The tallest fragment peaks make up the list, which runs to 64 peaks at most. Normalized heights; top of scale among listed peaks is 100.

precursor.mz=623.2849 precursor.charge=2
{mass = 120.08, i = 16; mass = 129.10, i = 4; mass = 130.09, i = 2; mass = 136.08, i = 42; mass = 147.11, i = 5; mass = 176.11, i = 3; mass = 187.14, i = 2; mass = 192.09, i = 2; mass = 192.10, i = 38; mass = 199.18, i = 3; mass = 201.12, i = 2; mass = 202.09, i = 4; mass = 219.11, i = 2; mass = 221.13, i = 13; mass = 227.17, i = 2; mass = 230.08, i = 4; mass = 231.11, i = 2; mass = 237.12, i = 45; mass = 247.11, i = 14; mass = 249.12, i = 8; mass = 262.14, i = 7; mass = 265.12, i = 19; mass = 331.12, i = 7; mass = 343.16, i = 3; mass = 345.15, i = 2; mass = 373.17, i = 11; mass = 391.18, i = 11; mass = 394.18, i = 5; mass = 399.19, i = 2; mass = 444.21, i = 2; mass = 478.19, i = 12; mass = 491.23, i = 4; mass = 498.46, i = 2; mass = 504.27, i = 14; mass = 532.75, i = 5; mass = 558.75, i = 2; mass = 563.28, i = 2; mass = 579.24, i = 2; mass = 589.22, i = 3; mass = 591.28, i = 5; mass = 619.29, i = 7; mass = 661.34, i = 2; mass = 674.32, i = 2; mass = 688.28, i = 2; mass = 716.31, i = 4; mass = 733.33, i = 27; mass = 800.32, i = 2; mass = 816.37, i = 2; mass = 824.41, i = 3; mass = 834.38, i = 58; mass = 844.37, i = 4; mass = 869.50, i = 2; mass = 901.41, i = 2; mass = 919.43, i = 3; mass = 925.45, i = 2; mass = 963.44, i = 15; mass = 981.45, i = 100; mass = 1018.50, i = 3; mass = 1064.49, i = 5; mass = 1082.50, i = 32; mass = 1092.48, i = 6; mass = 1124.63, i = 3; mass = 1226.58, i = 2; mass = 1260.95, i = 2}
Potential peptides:
- YTFTNDIEDK (prob. 99%)
Molecular formula: C55H80N12O21
Precursor mass error: -0.7 ppm
Share of listed intensity explained: 81%
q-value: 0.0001
Precursor neutral mass: 1244.555 Da
Order not fixed by the main ion series: none
What each peak is:
{mass = 120.08, i = 16, ion = immonium F; mass = 129.10, i = 4, ion = y1-18; mass = 130.09, i = 2, ion = y1-17; mass = 136.08, i = 42, ion = immonium Y; mass = 147.11, i = 5, ion = y1; mass = 176.11, i = 3, ion = unknown; mass = 187.14, i = 2, ion = unknown; mass = 192.09, i = 2, ion = unknown; mass = 192.10, i = 38, ion = unknown; mass = 199.18, i = 3, ion = unknown; mass = 201.12, i = 2, ion = unknown; mass = 202.09, i = 4, ion = unknown; mass = 219.11, i = 2, ion = unknown; mass = 221.13, i = 13, ion = TF-28 internal; mass = 227.17, i = 2, ion = unknown; mass = 230.08, i = 4, ion = unknown; mass = 231.11, i = 2, ion = TF-18 internal; mass = 237.12, i = 45, ion = a2; mass = 247.11, i = 14, ion = b2-18; mass = 249.12, i = 8, ion = TF internal; mass = 262.14, i = 7, ion = y2; mass = 265.12, i = 19, ion = b2; mass = 331.12, i = 7, ion = TND internal; mass = 343.16, i = 3, ion = NDI internal; mass = 345.15, i = 2, ion = unknown; mass = 373.17, i = 11, ion = y3-18; mass = 391.18, i = 11, ion = y3; mass = 394.18, i = 5, ion = b3-18; mass = 399.19, i = 2, ion = unknown; mass = 444.21, i = 2, ion = TNDI internal; mass = 478.19, i = 12, ion = FTND internal; mass = 491.23, i = 4, ion = y8^2; mass = 498.46, i = 2, ion = unknown; mass = 504.27, i = 14, ion = y4; mass = 532.75, i = 5, ion = y9-18^2; mass = 558.75, i = 2, ion = unknown; mass = 563.28, i = 2, ion = unknown; mass = 579.24, i = 2, ion = unknown; mass = 589.22, i = 3, ion = unknown; mass = 591.28, i = 5, ion = unknown; mass = 619.29, i = 7, ion = y5; mass = 661.34, i = 2, ion = unknown; mass = 674.32, i = 2, ion = unknown; mass = 688.28, i = 2, ion = unknown; mass = 716.31, i = 4, ion = y6-17; mass = 733.33, i = 27, ion = y6; mass = 800.32, i = 2, ion = unknown; mass = 816.37, i = 2, ion = y7-18; mass = 824.41, i = 3, ion = unknown; mass = 834.38, i = 58, ion = y7; mass = 844.37, i = 4, ion = unknown; mass = 869.50, i = 2, ion = unknown; mass = 901.41, i = 2, ion = unknown; mass = 919.43, i = 3, ion = unknown; mass = 925.45, i = 2, ion = unknown; mass = 963.44, i = 15, ion = y8-18; mass = 981.45, i = 100, ion = y8; mass = 1018.50, i = 3, ion = unknown; mass = 1064.49, i = 5, ion = y9-18; mass = 1082.50, i = 32, ion = y9; mass = 1092.48, i = 6, ion = unknown; mass = 1124.63, i = 3, ion = unknown; mass = 1226.58, i = 2, ion = unknown; mass = 1260.95, i = 2, ion = unknown}

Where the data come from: The specimen is from Staphylococcus aureus. Conditions of this sample: extract: insoluble protein fraction, trypsin digest. The sample was digested using trypsin. Instrument = Q Exactive.